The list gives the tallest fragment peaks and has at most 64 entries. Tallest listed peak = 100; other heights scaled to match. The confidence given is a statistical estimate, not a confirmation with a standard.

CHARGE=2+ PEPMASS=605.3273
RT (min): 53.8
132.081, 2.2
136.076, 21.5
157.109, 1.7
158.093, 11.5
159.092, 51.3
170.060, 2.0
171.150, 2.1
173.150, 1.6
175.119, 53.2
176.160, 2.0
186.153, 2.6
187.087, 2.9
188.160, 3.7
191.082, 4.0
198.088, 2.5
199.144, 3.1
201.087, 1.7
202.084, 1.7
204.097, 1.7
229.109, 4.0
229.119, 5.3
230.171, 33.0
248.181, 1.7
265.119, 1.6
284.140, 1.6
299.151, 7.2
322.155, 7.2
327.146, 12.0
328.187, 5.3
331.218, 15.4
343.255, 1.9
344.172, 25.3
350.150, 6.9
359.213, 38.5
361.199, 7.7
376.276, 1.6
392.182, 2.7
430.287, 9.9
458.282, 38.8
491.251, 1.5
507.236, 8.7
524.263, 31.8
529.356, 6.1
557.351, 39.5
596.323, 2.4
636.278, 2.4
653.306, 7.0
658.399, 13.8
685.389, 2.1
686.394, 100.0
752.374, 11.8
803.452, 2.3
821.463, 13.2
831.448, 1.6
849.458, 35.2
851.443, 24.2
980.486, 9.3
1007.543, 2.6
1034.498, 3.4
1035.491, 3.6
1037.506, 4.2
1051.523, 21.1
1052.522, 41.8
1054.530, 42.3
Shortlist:
1. [+229.1629]-EVVEYWR	firm
Mods: a TMT 6/10/11-plex tag on the N-terminus; Molecular formula: C54[13C]4H85N12[15N]O15; Error: +0.6 ppm; Backbone bonds with an ion: 6 of 6; Source protein: Epoxide hydrolase (Jheh1, C8AXY5); Position in protein: 105-111; Species: Drosophila melanogaster; Residues whose order the peaks leave open: none
Ions assigned: imm(Y) = 136.076; y1-H2O = 157.109; y1-NH3 = 158.093; imm(W) = 159.092; internal VV-CO = 171.150; y1 = 175.119; internal VV = 199.144; internal VE = 229.119; whole tag = 230.171; internal YW-CO = 322.155; internal VVE = 328.187; a1 = 331.218; y2-NH3 = 344.172; internal YW = 350.150; b1 = 359.213; y2 = 361.199; internal VEY = 392.182; a2 = 430.287; b2 = 458.282; internal VVEY = 491.251; y3-NH3 = 507.236; y3 = 524.263; a3 = 529.356; b3 = 557.351; precursor-H2O++ = 596.323; y4-NH3 = 636.278; y4 = 653.306; a4 = 658.399; b4 = 686.394; y5 = 752.374; a5 = 821.463; b5-H2O = 831.448; b5 = 849.458; y6 = 851.443

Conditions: Sample organism: Drosophila melanogaster. Recorded for this sample: run type: fraction series; strain: w1118; material: thorax (skeletal muscle), male; mixed conditions: age 1 week and 8 weeks; fraction: 14. The protease used was trypsin. Which instrument and fragmentation? Orbitrap Fusion and HCD.